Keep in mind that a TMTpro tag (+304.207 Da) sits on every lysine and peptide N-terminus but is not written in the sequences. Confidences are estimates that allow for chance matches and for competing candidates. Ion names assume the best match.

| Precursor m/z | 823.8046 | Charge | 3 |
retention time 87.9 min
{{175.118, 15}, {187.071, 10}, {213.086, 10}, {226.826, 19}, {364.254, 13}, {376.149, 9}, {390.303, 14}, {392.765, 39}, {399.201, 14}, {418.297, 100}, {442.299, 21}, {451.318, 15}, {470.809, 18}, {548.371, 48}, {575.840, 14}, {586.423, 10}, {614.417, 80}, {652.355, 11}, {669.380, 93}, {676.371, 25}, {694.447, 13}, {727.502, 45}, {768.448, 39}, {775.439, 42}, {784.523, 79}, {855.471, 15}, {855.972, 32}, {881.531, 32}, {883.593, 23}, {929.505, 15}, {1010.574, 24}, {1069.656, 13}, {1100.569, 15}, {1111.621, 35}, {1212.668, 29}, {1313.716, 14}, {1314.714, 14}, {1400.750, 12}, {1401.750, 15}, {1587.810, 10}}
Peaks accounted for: {"175.118": "y1", "187.071": "int(GE)", "390.303": "a1", "418.297": "b1", "586.423": "a3", "614.417": "b3", "652.355": "y5-NH3", "669.380": "y5", "727.502": "b4", "768.448": "y6", "784.523": "b5", "881.531": "y7", "883.593": "b6", "1010.574": "y8", "1069.656": "b8", "1111.621": "y9", "1212.668": "y10", "1313.716": "y11", "1314.714": "y11 isotope", "1400.750": "y12", "1401.750": "y12 isotope"}
Match: IPVIGVGESTTTEIVPFLHR
Estimated confidence: firm, 99%
PTMs: only the fixed ones
Theoretical neutral mass: 2468.3964 Da
Matched intensity: 65%
Residues whose order the peaks leave open: P2-V3, G7-E8, P16-H19

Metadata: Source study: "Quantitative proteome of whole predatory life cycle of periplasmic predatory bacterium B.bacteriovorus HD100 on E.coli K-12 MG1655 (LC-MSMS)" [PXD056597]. The sample derives from Bdellovibrio bacteriovorus HD100. Conditions of this sample: strain: HD100 and K-12 MG1655; material: cell pellet; genotype: wild type; medium: Ca/HEPES buffer. Proteolysis was carried out with trypsin. Tandem mass spectra were obtained on Orbitrap Fusion Lumos.